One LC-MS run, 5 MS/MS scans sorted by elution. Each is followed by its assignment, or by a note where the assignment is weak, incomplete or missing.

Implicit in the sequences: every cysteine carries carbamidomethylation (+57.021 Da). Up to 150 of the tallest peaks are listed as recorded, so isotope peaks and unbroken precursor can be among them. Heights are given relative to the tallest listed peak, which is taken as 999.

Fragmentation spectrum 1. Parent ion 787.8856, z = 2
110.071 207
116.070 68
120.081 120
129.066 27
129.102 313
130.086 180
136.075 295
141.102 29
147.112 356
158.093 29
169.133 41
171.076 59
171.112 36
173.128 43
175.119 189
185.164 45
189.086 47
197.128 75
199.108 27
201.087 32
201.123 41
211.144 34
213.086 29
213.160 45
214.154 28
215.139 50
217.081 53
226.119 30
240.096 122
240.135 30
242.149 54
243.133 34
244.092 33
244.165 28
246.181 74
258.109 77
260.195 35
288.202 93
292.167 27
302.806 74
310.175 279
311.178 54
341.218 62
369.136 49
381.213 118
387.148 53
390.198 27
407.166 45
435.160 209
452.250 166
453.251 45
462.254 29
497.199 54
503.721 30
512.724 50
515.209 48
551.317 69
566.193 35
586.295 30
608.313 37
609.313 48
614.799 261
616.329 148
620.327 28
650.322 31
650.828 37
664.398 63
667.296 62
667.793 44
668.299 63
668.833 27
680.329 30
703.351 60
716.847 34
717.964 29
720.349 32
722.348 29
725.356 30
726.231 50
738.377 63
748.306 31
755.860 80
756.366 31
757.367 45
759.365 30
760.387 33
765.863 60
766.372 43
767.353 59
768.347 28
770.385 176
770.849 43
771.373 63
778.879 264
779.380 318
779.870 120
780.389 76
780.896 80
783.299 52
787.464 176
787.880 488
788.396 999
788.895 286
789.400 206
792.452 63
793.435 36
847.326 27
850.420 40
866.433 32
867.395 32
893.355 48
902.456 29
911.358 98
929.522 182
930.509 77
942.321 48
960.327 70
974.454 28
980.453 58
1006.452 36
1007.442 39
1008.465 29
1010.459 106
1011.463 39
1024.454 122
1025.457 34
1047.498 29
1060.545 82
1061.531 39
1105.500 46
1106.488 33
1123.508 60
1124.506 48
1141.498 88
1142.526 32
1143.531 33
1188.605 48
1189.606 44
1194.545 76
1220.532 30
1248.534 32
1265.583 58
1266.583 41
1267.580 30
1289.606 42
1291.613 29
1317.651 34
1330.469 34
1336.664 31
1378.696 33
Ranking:
1. (ac)-TNEQMHQLVAAYK: 75%
2. something unlisted: 25%
Neutral mass: 1573.757 Da
Interpreted peaks: 110.071 is Imm-H, 116.070 is a1, 129.102 is y1-H2O, 130.086 is y1-NH3, 136.075 is Imm-Y, 147.112 is y1, 171.112 is int. VA, 185.164 is int. LV-CO, 213.160 is int. LV, 214.154 is int. QL-CO, 240.096 is b2-H2O, 242.149 is int. QL, 244.092 is int. NE, 258.109 is b2, 310.175 is y2, 311.178 is y2 13C, 341.218 is int. QLV, 369.136 is b3-H2O, 381.213 is y3, 387.148 is b3, 452.250 is y4, 453.251 is y4 13C, 497.199 is b4-H2O, 503.721 is b8-H2O 2+, 512.724 is b8 2+, 515.209 is b4, 551.317 is y5, 586.295 is y10-NH3 2+, 650.322 is y11-H2O 2+, 650.828 is y11-NH3 2+, 664.398 is y6, 778.879 is parent-H2O 2+, 779.380 is parent-NH3 2+, 783.299 is b6, 787.880 is parent 2+, 792.452 is y7, 893.355 is b7-H2O, 911.358 is b7, 929.522 is y8, 1006.452 is b8-H2O, 1007.442 is b8-NH3, 1024.454 is b8, 1025.457 is b8 13C, 1060.545 is y9, 1105.500 is b9-H2O, 1106.488 is b9-NH3, 1123.508 is b9, 1124.506 is b9 13C, 1188.605 is y10, 1189.606 is y10 13C, 1194.545 is b10, 1248.534 is b11-NH3, 1265.583 is b11, 1266.583 is b11 13C, 1267.580 is b11 13C2, 1317.651 is y11

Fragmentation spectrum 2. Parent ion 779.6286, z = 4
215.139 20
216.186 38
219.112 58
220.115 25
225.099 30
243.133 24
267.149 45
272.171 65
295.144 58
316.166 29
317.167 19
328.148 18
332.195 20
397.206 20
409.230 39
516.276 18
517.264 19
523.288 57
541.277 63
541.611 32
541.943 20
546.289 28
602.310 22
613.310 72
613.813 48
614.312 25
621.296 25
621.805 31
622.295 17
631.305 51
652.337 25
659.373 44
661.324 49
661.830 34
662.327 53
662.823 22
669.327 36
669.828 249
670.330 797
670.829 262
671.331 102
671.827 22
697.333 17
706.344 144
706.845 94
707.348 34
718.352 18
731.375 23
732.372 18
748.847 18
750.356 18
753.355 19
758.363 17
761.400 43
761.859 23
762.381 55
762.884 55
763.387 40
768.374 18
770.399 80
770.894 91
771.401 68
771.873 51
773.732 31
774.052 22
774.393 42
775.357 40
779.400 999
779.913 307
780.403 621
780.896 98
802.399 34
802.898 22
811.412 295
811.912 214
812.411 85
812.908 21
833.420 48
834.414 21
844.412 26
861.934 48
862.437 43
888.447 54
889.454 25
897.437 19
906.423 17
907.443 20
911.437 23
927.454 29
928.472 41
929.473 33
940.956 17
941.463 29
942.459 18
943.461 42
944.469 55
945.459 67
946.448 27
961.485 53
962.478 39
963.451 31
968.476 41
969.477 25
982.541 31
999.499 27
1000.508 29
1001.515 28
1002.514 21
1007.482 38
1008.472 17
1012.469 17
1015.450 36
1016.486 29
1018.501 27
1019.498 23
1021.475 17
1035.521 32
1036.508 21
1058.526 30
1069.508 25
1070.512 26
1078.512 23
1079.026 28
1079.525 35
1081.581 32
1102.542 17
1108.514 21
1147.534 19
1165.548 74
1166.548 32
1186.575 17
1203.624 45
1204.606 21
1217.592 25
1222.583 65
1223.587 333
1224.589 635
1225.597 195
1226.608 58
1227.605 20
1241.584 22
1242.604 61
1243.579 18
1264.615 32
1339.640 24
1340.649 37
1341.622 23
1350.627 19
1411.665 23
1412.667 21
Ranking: none found
Neutral mass: 3114.485 Da

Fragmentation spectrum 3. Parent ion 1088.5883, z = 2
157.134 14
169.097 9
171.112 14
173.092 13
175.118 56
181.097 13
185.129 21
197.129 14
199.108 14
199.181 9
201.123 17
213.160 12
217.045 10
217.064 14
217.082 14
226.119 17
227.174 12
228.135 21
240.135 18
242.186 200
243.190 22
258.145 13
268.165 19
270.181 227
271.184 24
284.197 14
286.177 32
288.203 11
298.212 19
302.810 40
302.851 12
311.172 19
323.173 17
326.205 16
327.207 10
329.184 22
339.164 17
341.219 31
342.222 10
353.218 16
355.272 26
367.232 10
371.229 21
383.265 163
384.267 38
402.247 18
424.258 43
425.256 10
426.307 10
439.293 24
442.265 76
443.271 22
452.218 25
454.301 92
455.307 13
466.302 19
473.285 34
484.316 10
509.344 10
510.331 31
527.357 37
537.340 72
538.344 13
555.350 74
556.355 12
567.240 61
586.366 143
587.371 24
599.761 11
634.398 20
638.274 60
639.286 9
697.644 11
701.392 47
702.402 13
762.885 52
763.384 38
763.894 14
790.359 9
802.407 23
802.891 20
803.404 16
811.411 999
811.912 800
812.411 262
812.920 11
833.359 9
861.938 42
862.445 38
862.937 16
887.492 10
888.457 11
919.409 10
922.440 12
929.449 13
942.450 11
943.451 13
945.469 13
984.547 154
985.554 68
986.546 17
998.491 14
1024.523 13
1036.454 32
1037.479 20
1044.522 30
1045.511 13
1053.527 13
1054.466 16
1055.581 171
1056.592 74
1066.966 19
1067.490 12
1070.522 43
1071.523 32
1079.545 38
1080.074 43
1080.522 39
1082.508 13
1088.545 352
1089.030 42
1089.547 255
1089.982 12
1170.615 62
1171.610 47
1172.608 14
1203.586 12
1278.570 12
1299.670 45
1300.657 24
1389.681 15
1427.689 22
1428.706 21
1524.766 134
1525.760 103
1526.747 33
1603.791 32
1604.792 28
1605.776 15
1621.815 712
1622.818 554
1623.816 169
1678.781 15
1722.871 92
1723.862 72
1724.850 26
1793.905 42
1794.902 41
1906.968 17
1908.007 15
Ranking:
1. K(fo)ILATPPQEDAPSVDIANIR: 90%
Formula: C95H158N26O32 | Neutral mass: 2175.162 Da | Order taken from the database: K1-I2, P7-E9, S13-V14
Interpreted peaks: 157.134 is int. LA-CO, 169.097 is int. AP, 171.112 is int. TP-CO, 173.092 is int. AT, 175.118 is y1, 181.097 is int. TP-H2O, 185.129 is int. LA, 199.108 is int. TP, 199.181 is int. IL-CO, 226.119 is int. PQ, 227.174 is int. IL, 228.135 is int. NI, 242.186 is a2, 243.190 is a2 13C, 268.165 is int. LAT-H2O, 270.181 is b2, 271.184 is b2 13C, 286.177 is int. LAT, 288.203 is y2, 298.212 is int. ILA, 323.173 is int. PPQ, 355.272 is a3, 383.265 is b3, 384.267 is b3 13C, 402.247 is y3, 426.307 is a4, 454.301 is b4, 455.307 is b4 13C, 473.285 is y4, 527.357 is a5, 537.340 is b5-H2O, 538.344 is b5-H2O 13C, 555.350 is b5, 556.355 is b5 13C, 567.240 is int. PPQED, 586.366 is y5, 587.371 is y5 13C, 634.398 is b6-H2O, 638.274 is int. PPQEDA, 701.392 is y6, 762.885 is y14 2+, 763.384 is y14 2+ 13C, 802.407 is y15-H2O 2+, 802.891 is y15-NH3 2+, 811.411 is y15 2+, 811.912 is y15 2+ 13C, 812.411 is y15 2+ 13C2, 812.920 is y15 2+ 13C3, 861.938 is y16 2+, 862.445 is y16 2+ 13C, 887.492 is y8, 888.457 is y17-H2O 2+, 984.547 is y9, 985.554 is y9 13C, 1055.581 is y10, 1056.592 is y10 13C, 1080.074 is parent-NH3 2+, 1170.615 is y11, 1171.610 is y11 13C, 1172.608 is y11 13C2, 1524.766 is y14, 1525.760 is y14 13C, 1603.791 is y15-H2O, 1604.792 is y15-H2O 13C, 1621.815 is y15, 1622.818 is y15 13C, 1623.816 is y15 13C2, 1722.871 is y16, 1723.862 is y16 13C, 1793.905 is y17, 1794.902 is y17 13C, 1906.968 is y18

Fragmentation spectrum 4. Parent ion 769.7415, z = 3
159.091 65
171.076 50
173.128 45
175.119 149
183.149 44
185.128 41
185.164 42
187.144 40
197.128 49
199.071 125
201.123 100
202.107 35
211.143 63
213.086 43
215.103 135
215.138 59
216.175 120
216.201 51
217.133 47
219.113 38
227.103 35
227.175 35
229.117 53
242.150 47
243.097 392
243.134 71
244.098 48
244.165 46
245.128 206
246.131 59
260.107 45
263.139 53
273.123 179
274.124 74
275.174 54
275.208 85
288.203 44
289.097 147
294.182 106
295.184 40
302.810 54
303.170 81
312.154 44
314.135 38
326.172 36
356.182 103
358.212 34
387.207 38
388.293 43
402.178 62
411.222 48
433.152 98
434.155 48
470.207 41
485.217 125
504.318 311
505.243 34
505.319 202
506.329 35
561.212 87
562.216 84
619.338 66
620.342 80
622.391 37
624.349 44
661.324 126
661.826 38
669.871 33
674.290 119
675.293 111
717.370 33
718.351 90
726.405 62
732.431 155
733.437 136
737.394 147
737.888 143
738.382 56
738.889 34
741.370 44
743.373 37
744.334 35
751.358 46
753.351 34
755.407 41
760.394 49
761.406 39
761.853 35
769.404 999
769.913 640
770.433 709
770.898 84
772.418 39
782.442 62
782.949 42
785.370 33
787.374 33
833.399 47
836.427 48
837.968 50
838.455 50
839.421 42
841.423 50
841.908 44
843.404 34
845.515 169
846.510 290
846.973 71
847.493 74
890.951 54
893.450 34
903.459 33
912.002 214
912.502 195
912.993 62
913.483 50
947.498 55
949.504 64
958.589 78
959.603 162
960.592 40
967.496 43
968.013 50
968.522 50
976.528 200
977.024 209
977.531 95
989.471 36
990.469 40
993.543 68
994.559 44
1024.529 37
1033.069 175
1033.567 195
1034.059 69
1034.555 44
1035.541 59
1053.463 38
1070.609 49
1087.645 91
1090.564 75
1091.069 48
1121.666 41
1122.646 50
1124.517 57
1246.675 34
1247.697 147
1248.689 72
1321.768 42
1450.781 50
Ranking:
1. (+26)-TDLEMQIESLKEELAYLKK: 75%
2. something unlisted: 25%
Neutral mass: 2306.203 Da
Interpreted peaks: 215.103 is a2, 243.097 is b2, 244.098 is b2 13C, 275.208 is y2, 356.182 is b3, 388.293 is y3, 485.217 is b4, 622.391 is y5, 744.334 is b6, 782.442 is y13 2+, 782.949 is y13 2+ 13C, 837.968 is y14-NH3 2+, 843.404 is b14 2+, 846.510 is y7-H2O, 847.493 is y7-NH3, 912.002 is y15 2+, 912.502 is y15 2+ 13C, 968.013 is y16-NH3 2+, 968.522 is y16-NH3 2+ 13C, 976.528 is y16 2+, 977.024 is y16 2+ 13C, 977.531 is y16 2+ 13C2, 993.543 is y8, 1033.069 is y17 2+, 1033.567 is y17 2+ 13C, 1090.564 is y18 2+, 1091.069 is y18 2+ 13C, 1121.666 is y9, 1321.768 is y11

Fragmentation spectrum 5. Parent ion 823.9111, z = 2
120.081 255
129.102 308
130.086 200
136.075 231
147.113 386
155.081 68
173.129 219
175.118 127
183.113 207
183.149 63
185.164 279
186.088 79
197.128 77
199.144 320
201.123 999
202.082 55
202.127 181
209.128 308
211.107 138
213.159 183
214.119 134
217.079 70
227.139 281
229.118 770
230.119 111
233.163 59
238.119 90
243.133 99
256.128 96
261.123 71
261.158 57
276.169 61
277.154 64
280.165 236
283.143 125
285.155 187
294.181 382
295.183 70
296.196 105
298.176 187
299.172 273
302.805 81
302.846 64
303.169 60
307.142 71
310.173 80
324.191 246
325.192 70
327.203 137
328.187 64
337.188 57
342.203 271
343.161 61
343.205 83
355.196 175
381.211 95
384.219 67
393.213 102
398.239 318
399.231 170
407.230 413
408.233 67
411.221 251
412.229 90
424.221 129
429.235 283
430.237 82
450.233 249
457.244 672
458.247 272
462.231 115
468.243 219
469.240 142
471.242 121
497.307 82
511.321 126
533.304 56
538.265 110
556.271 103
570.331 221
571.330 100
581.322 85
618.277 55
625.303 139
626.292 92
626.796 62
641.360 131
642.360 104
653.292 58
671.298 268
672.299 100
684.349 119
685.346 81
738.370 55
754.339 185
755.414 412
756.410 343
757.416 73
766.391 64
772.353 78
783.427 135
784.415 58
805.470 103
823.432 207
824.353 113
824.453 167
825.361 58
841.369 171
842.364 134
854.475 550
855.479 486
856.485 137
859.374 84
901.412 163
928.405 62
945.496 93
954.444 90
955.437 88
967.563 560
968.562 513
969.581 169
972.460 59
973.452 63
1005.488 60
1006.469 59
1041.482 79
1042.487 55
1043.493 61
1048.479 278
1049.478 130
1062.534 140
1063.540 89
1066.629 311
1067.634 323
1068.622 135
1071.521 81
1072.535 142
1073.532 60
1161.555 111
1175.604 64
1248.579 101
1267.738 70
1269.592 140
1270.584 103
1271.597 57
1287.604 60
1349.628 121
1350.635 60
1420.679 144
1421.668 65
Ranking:
1. (+26)-ISATSIFFESMPYK: 85%
2. something unlisted: 15%
Neutral mass: 1645.808 Da | Order taken from the database: I1-S2
Interpreted peaks: 120.081 is Imm-F, 129.102 is y1-H2O, 130.086 is y1-NH3, 136.075 is Imm-Y, 147.113 is y1, 199.144 is a2, 209.128 is b2-H2O, 227.139 is b2, 280.165 is b3-H2O, 298.176 is b3, 310.173 is y2, 381.211 is b4-H2O, 399.231 is b4, 407.230 is y3, 408.233 is y3 13C, 468.243 is b5-H2O, 538.265 is y4, 581.322 is b6-H2O, 625.303 is y5, 754.339 is y6, 901.412 is y7, 1048.479 is y8, 1049.478 is y8 13C, 1161.555 is y9, 1248.579 is y10, 1349.628 is y11, 1350.635 is y11 13C, 1420.679 is y12

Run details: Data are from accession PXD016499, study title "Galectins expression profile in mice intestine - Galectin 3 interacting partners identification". This one is from Mus musculus. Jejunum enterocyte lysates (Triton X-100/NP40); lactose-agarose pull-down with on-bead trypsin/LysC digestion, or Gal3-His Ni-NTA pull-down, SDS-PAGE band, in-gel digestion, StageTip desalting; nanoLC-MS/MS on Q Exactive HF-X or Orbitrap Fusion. Experimental condition: strain: C57BL/6; material: jejunum enterocytes. The enzyme used for digestion was trypsin. For these spectra the fragmentation method was HCD.